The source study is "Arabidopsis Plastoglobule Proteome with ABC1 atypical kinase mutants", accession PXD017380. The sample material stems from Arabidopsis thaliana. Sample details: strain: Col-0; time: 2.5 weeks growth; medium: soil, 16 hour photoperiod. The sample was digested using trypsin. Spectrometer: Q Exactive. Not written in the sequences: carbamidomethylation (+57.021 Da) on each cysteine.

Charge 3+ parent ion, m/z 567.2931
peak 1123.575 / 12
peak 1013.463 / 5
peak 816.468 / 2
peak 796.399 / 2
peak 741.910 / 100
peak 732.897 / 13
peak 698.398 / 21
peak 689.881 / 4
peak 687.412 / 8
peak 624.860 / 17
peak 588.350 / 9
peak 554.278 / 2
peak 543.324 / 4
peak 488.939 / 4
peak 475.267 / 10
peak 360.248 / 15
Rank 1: GCSFYRLEVIDGKR
Confidence in the match: 99%
Also possible: none found
Precursor error: +3.7 ppm
Explained intensity: 86%
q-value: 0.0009
Precursor neutral mass: 1698.857 Da
Order not shown by the fragments: G1-C2, R6-L7, D11-R14
Fragment assignments:
y4	475.267
y9++	543.324
internal-SFYR	554.278
y5	588.350
y10++	624.860
y6	687.412
y11-NH3++	689.881
y11++	698.398
y12-H2O++	732.897
y12++	741.910
y7	816.468
b8	1013.463